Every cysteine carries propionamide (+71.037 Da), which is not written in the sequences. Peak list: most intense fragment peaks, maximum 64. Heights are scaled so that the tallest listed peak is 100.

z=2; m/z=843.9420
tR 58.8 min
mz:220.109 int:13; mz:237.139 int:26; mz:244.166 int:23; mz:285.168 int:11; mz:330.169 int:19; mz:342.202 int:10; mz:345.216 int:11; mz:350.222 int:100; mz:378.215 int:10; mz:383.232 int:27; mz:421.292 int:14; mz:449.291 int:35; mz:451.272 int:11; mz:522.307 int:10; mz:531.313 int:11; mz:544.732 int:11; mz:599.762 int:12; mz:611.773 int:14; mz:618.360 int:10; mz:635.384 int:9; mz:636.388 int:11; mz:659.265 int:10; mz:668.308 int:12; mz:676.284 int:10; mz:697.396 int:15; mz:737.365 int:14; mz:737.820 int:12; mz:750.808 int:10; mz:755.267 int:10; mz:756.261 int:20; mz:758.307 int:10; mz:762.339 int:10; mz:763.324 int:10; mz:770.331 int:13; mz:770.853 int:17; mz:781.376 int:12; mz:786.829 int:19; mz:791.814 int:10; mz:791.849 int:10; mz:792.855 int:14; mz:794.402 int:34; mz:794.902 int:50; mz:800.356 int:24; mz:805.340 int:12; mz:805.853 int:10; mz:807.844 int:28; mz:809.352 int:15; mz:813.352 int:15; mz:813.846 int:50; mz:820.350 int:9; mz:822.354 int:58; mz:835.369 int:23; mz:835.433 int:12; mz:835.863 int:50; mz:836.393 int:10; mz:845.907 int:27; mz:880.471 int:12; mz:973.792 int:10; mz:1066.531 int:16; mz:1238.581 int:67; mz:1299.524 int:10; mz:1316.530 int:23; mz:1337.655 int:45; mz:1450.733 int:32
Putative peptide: VHLVGDDAACIAYIR, probability 99%
Mass error: +8.0 ppm
Protein: Calcium/calmodulin-dependent protein kinase type II subunit delta (CAMK2D, Q13557)
Species: Homo sapiens
Annotation:
mz:220.109 int:13 unassigned; mz:237.139 int:26 b2; mz:244.166 int:23 unassigned; mz:285.168 int:11 unassigned; mz:330.169 int:19 unassigned; mz:342.202 int:10 unassigned; mz:345.216 int:11 unassigned; mz:350.222 int:100 b3; mz:378.215 int:10 unassigned; mz:383.232 int:27 unassigned; mz:421.292 int:14 a4; mz:449.291 int:35 b4; mz:451.272 int:11 y3; mz:522.307 int:10 y4; mz:531.313 int:11 unassigned; mz:544.732 int:11 unassigned; mz:599.762 int:12 unassigned; mz:611.773 int:14 unassigned; mz:618.360 int:10 y5-NH3; mz:635.384 int:9 y5; mz:636.388 int:11 unassigned; mz:659.265 int:10 unassigned; mz:668.308 int:12 unassigned; mz:676.284 int:10 unassigned; mz:697.396 int:15 unassigned; mz:737.365 int:14 unassigned; mz:737.820 int:12 unassigned; mz:750.808 int:10 unassigned; mz:755.267 int:10 unassigned; mz:756.261 int:20 unassigned; mz:758.307 int:10 unassigned; mz:762.339 int:10 unassigned; mz:763.324 int:10 unassigned; mz:770.331 int:13 unassigned; mz:770.853 int:17 unassigned; mz:781.376 int:12 unassigned; mz:786.829 int:19 unassigned; mz:791.814 int:10 unassigned; mz:791.849 int:10 unassigned; mz:792.855 int:14 unassigned; mz:794.402 int:34 y14++; mz:794.902 int:50 y14++ M+1; mz:800.356 int:24 unassigned; mz:805.340 int:12 unassigned; mz:805.853 int:10 unassigned; mz:807.844 int:28 unassigned; mz:809.352 int:15 unassigned; mz:813.352 int:15 unassigned; mz:813.846 int:50 unassigned; mz:820.350 int:9 unassigned; mz:822.354 int:58 unassigned; mz:835.369 int:23 unassigned; mz:835.433 int:12 precursor-NH3++; mz:835.863 int:50 unassigned; mz:836.393 int:10 unassigned; mz:845.907 int:27 unassigned; mz:880.471 int:12 y7; mz:973.792 int:10 unassigned; mz:1066.531 int:16 y9; mz:1238.581 int:67 y11; mz:1299.524 int:10 unassigned; mz:1316.530 int:23 unassigned; mz:1337.655 int:45 y12; mz:1450.733 int:32 y13

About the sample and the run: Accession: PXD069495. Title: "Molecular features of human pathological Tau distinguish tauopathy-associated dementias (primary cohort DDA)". Organism: Homo sapiens. Sample conditions: material: cerebral cortex; clinical group: chronic traumatic encephalopathy; extract: sarkosyl-insoluble fraction. The peptides come from proteins digested with trypsin. Instrument for these spectra: timsTOF Pro.